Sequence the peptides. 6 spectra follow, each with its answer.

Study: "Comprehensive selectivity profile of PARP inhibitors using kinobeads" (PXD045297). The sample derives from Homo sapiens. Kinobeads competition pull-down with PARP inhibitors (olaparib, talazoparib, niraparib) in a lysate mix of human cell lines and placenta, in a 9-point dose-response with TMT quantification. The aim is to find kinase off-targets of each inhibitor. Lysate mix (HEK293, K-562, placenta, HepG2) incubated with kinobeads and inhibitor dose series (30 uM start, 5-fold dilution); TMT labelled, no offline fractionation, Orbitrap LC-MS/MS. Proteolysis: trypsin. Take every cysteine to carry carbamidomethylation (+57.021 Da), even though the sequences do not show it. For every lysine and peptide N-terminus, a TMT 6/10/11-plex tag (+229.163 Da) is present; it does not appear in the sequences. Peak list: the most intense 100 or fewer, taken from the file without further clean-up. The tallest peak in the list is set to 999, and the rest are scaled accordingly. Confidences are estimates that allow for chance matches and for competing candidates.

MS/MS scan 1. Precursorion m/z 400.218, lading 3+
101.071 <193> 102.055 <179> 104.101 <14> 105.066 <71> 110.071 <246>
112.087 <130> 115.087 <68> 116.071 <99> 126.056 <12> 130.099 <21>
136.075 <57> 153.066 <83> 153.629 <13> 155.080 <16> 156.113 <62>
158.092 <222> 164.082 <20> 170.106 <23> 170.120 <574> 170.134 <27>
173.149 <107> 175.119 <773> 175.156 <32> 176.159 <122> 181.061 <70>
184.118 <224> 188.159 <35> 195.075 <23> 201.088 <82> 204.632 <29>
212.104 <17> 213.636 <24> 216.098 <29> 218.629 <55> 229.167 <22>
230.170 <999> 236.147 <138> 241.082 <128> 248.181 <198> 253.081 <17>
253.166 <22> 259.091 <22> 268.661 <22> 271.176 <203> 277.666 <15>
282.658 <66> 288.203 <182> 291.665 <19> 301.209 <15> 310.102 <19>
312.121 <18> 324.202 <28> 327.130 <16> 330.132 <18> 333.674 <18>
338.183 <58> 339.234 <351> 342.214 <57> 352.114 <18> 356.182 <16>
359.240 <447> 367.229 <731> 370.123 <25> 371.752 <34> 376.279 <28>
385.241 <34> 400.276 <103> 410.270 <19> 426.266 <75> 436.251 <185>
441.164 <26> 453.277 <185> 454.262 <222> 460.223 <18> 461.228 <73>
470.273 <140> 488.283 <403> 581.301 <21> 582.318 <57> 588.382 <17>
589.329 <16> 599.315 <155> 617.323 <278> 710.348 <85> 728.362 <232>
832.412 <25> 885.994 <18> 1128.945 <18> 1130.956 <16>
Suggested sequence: HSQEEALR
Confidence: 0.99
Elemental formula: C47[13C]4H84N15[15N]O17
Observed mass: 1197.632 Da
Cleavage: one end was not made by the enzyme
Interpreted peaks:
101.07,imm(Q)
102.06,imm(E)
110.07,imm(H)
112.09,imm(R-NH3)
158.09,y1-NH3
175.12,y1
184.12,b1^2+
201.09,int(EA)
216.10,int(SQ)
218.63,b2-H2O^2+
230.17,intact tag
241.08,int(EE-H2O)
259.09,int(EE)
271.18,y2-NH3
282.66,b3-H2O^2+
288.20,y2
291.67,b3^2+
312.12,int(EEA-H2O)
330.13,int(EEA)
339.23,a1
342.21,y3-NH3
356.18,b4^2+
359.24,y3
367.23,b1
426.27,a2
436.25,b2-H2O
454.26,b2
470.27,y4-H2O
488.28,y4
582.32,b3
599.32,y5-H2O
617.32,y5
728.36,y6-NH3
832.41,y7

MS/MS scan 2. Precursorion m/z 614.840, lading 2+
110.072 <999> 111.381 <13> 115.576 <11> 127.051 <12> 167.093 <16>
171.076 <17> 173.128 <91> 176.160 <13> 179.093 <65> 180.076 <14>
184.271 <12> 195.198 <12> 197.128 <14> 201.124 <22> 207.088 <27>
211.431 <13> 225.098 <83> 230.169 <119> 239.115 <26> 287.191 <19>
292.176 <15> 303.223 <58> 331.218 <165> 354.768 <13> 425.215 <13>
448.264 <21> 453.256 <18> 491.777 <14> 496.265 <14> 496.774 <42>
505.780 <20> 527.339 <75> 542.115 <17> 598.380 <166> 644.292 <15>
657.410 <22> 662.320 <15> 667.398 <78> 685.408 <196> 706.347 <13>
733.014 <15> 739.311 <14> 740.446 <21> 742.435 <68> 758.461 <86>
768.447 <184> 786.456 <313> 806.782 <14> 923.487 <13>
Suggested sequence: TPVASTHSIS
Confidence: 0.98
Elemental formula: C50[13C]4H90N13[15N]O18
Observed mass: 1227.665 Da
Cleavage: one end was not made by the enzyme
Interpreted peaks:
110.07,imm(H)
197.13,int(PV)
201.12,y2-H2O
207.09,int(HS-H2O)
225.10,int(HS)
230.17,intact tag
239.12,int(TH)
303.22,a1
331.22,b1
425.22,y4-H2O
453.26,b7-H2O^2+
496.77,b8-H2O^2+
505.78,b8^2+
527.34,b3
598.38,b4
657.41,a5
667.40,b5-H2O
685.41,b5
758.46,a6
768.45,b6-H2O
786.46,b6

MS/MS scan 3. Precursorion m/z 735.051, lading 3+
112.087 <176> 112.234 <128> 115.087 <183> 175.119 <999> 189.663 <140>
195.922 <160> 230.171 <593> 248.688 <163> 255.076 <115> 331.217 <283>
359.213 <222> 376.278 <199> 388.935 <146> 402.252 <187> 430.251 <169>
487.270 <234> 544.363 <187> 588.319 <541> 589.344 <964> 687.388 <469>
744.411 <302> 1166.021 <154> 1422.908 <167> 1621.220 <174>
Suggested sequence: EAGTVGRGGGQ(deam)EERPFVAR
Confidence: 0.85
Alternatives: none of these (0.15)
Elemental formula: C90[13C]4H152N29[15N]O31
Observed mass: 2202.131 Da
Interpreted peaks:
112.09,imm(R-NH3)
175.12,y1
230.17,intact tag
331.22,a1
359.21,b1
402.25,a2
430.25,b2
487.27,b3
588.32,b4
589.34,y5
687.39,b5
744.41,b6

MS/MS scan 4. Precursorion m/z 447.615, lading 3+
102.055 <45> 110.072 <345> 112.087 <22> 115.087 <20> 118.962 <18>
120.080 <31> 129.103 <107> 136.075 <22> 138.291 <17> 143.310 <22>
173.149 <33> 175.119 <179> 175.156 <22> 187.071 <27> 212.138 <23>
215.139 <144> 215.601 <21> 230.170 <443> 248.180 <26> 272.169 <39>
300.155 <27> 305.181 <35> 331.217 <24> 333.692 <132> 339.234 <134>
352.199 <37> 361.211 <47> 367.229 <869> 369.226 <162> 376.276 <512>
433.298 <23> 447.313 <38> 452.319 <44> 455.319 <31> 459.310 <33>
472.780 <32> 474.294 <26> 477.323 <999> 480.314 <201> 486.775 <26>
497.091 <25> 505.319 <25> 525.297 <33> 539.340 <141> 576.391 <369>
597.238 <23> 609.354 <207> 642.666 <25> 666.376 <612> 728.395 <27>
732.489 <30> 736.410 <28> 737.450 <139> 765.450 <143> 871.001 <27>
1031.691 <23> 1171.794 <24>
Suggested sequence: HLEGVVTK
Confidence: 0.99
Elemental formula: C55[13C]8H107N13[15N]2O16
Observed mass: 1339.823 Da
Cleavage: one end was not made by the enzyme
Interpreted peaks:
102.06,imm(E)
110.07,imm(H)
187.07,int(EG)
230.17,intact tag
300.16,int(LEG)
305.18,b3^2+
333.69,b4^2+
339.23,a1
367.23,b1
376.28,y1
452.32,a2
459.31,y2-H2O
477.32,y2
480.31,b2
576.39,y3
609.35,b3
666.38,b4
732.49,y5
737.45,a5
765.45,b5

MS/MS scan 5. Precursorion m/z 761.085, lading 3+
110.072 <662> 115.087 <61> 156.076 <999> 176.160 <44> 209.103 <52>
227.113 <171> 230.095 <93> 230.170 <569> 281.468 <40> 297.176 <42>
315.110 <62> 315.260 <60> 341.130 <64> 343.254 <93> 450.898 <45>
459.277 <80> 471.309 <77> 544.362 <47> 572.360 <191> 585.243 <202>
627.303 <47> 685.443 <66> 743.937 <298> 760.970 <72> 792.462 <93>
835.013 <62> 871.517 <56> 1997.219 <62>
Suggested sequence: LQTIWKEEPIPCTAH
Confidence: 0.99
Elemental formula: C98[13C]8H167N23[15N]2O28S
Observed mass: 2280.233 Da
Cleavage: one end was not made by the enzyme
Interpreted peaks:
110.07,imm(H)
156.08,y1
209.10,y2-H2O
227.11,y2
230.17,intact tag
315.26,a1
343.25,b1
471.31,b2
544.36,a3
572.36,b3
585.24,y5
685.44,b4
743.94,b8^2+
792.46,b9^2+
871.52,b5

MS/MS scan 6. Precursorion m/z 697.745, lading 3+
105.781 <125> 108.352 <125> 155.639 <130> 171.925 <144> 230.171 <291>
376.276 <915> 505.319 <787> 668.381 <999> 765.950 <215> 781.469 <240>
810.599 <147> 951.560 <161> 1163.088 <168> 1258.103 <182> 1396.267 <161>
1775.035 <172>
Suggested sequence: SREPLNTIGLIYEK
Confidence: 0.90
Elemental formula: C89[13C]8H161N21[15N]2O27
Observed mass: 2090.213 Da
Cleavage: one end was not made by the enzyme
Interpreted peaks:
230.17,intact tag
376.28,y1
505.32,y2
668.38,y3
781.47,y4
951.56,y6
1775.04,y13